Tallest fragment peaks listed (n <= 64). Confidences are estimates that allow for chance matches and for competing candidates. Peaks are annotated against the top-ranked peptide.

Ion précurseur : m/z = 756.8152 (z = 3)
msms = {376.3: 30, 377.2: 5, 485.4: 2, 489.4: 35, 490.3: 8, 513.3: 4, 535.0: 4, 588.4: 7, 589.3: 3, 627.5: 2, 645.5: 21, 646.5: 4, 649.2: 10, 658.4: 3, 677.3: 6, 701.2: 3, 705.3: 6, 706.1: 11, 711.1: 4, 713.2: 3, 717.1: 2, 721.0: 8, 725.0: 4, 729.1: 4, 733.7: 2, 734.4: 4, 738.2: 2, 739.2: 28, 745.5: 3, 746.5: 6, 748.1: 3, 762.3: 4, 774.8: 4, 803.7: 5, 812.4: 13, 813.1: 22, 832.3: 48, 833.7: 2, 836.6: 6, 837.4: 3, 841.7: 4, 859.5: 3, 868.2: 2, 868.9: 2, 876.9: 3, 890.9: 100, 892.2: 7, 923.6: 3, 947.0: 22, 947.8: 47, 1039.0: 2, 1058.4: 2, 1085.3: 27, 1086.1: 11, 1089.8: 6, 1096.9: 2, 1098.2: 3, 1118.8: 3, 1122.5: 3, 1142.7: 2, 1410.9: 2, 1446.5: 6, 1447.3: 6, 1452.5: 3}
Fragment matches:
376.3 → y1 +K[+229.1629]
489.4 → y2 +L
588.4 → y3 +V
645.5 → y4 +G
746.5 → y5 +T
859.5 → y6 +L
717.1 → y11(2+)
513.3 → b3 +[+229.1629]-LGL
836.6 → b6 +PLL
923.6 → b7 +S
649.2 → b10(2+) +PEF
812.4 → b13(2+) +LLT
890.9 → b15(2+) +GV
947.0 → b16(2+) +L
627.5 → y4-H2O
832.3 → b14-H2O(2+)
485.4 → a3
377.2 → y1+i
490.3 → y2+i
589.3 → y3+i
646.5 → y4+i
837.4 → b6+i
First choice: [+229.1629]-LGLPLLSPEFLLTGVLK[+229.1629] - very strong
Theoretical neutral mass: 2267.4274 Da
Precursor mass error: -1.6 ppm
Intensity explained: 55%
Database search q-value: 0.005
Species: Mus musculus
Precursor neutral mass: 2267.424 Da
Residues whose order the peaks leave open: L1-L3, P4-L6, P8-F10

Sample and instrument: The sample derives from Mus musculus. The sample: strain: embryonic stem cells; material: cells; extract: CAPTURE2.0 biotin pull-down (biotinylated dCas9 with MIR-targeting sgRNAs). Digestion was done with trypsin. Spectra from Orbitrap Eclipse, fragmentation method CID. Fragments were measured at unit resolution, so match them within 0.5 m/z.